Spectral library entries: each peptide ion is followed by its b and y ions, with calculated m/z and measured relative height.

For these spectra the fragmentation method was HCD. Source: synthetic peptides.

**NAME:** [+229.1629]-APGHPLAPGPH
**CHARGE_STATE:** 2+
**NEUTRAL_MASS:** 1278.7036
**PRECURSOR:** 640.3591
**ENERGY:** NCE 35
mass/charge|rel_int|Ion
156.077|0.17|y1
253.130|0.45|y2
301.207|0.31|b1
310.151|0.23|y3
345.200|0.05|b5++
398.260|0.01|b2
401.742|0.07|b6++
407.204|1.00|y4
437.261|0.11|b7++
455.282|0.10|b3
478.241|0.14|y5
514.298|0.01|b9++
592.340|0.45|b4
688.378|0.08|y7
689.393|0.15|b5
802.477|0.14|b6
873.514|0.19|b7
979.511|0.02|y10
1027.589|0.02|b9

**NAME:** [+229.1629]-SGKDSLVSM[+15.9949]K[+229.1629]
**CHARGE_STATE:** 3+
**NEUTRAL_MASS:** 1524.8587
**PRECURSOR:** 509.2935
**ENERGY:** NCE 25
mass/charge|rel_int|Ion
262.159|0.05|y2++
305.675|0.27|y3++
309.176|0.03|b4++
352.692|0.06|b5++
355.209|0.20|y4++
376.276|0.21|y1
409.234|0.23|b6++
411.751|0.03|y5++
455.267|0.01|y6++
458.769|0.21|b7++
502.319|0.10|b3
523.311|0.22|y2
575.802|0.02|b9++
610.343|1.00|y3
617.346|0.12|b4
704.378|0.10|b5
709.412|0.29|y4
817.462|0.30|b6
822.496|0.02|y5
916.530|0.13|b7

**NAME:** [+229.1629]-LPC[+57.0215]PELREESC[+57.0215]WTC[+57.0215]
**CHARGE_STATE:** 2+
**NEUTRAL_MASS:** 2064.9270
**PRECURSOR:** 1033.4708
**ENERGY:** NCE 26
mass/charge|rel_int|Ion
179.048|0.04|y1
280.096|0.06|y2
343.254|1.00|b1
600.338|0.05|b3
612.834|0.03|b8++
677.355|0.08|b9++
720.871|0.04|b10++
733.806|0.03|y11++
800.887|0.05|b11++
826.433|0.10|b5
862.347|0.28|y13++
893.926|0.13|b12++
944.450|0.37|b13++
1240.509|0.11|y9
1466.604|0.04|y11
1723.687|0.14|y13

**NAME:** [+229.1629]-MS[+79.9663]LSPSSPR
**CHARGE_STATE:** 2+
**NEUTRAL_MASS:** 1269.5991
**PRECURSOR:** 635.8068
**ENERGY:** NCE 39
mass/charge|rel_int|Ion
175.119|1.00|y1
272.172|0.43|y2
359.204|0.11|y3
361.211|0.50|b1
446.236|0.06|y4
528.209|0.06|b2
543.289|0.56|y5
728.325|0.06|b4
743.405|0.29|y7

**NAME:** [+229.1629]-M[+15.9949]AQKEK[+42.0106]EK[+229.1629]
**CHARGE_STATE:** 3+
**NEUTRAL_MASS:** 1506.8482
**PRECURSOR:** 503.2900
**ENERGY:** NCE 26
mass/charge|rel_int|Ion
338.216|0.10|y3++
352.702|0.24|b4++
376.276|0.45|y1
402.737|0.19|y4++
417.223|0.17|b5++
502.276|0.22|b6++
505.318|1.00|y2
566.797|0.10|b7++
675.424|0.26|y3
704.396|0.04|b4
804.466|0.24|y4
833.439|0.04|b5